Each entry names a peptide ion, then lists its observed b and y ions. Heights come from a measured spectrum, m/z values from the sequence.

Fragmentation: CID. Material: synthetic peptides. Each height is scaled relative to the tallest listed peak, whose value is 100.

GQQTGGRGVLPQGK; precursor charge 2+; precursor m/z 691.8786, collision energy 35
204.1343(2.0) (y2)
314.1459(2.0) (b3)
332.1928(1.0) (y3)
429.2456(47.0) (y4)
526.2858(2.0) (b11^2)
535.3093(3.0) (y11^2)
542.3297(11.0) (y5)
590.3151(7.0) (b12^2)
599.3386(8.0) (y12^2)
618.8258(2.0) (b13^2)
685.3376(3.0) (b7)
841.4275(17.0) (b9)
911.5421(2.0) (y9)
954.5115(100.0) (b10)
968.5636(6.0) (y10)
1051.5643(2.0) (b11)
1069.6113(6.0) (y11)
1179.6229(12.0) (b12)
1197.6698(3.0) (y12)
1236.6444(4.0) (b13)

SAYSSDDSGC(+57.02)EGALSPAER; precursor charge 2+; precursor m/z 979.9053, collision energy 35
322.1397(1.0) (b3)
375.1987(3.0) (y3)
409.1718(4.0) (b4)
472.2514(85.0) (y4)
545.2533(1.0) (y10^2)
559.2834(100.0) (y5)
611.2308(5.0) (b6)
672.3675(43.0) (y6)
674.7935(2.0) (y13^2)
726.2577(7.0) (b7)
732.3070(3.0) (y14^2)
743.4046(13.0) (y7)
775.8230(2.0) (y15^2)
800.4261(32.0) (y8)
813.2897(5.0) (b8)
819.3391(6.0) (y16^2)
870.3112(7.0) (b9)
900.8707(35.0) (y17^2)
929.4687(10.0) (y9)
936.3892(6.0) (y18^2)
1030.3418(1.0) (b10)
1089.4994(7.0) (y10)
1146.5208(12.0) (y11)
1159.3844(4.0) (b11)
1216.4059(1.0) (b12)
1233.5529(13.0) (y12)
1287.4430(14.0) (b13)
1348.5797(10.0) (y13)
1400.5271(43.0) (b14)
1463.6067(8.0) (y14)
1487.5591(33.0) (b15)
1550.6388(5.0) (y15)
1637.6708(3.0) (y16)
1655.6489(2.0) (b17)
1784.6915(3.0) (b18)

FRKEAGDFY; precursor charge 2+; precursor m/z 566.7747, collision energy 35
182.0812(8.0) (y1)
304.1768(8.0) (b2)
316.6794(1.0) (b5^2)
329.1496(53.0) (y2)
345.1901(8.0) (b6^2)
402.7036(42.0) (b7^2)
432.2718(16.0) (b3)
444.1765(4.0) (y3)
476.2378(79.0) (b8^2)
493.2405(3.0) (y8^2)
501.1980(2.0) (y4)
561.3143(1.0) (b4)
632.3515(13.0) (b5)
689.3729(14.0) (b6)
804.3999(100.0) (b7)
829.3727(5.0) (y7)
951.4683(13.0) (b8)

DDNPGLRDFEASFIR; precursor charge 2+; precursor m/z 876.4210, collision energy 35
593.3406(7.0) (y5)
655.8462(2.0) (y11^2)
704.3726(8.0) (y12^2)
761.3940(100.0) (y13^2)
768.3635(2.0) (b7)
818.9075(32.0) (y14^2)
869.4516(5.0) (y7)
883.3904(3.0) (b8)
984.4785(3.0) (y8)
1159.5015(5.0) (b10)
1464.6390(1.0) (b13)
1577.7230(2.0) (b14)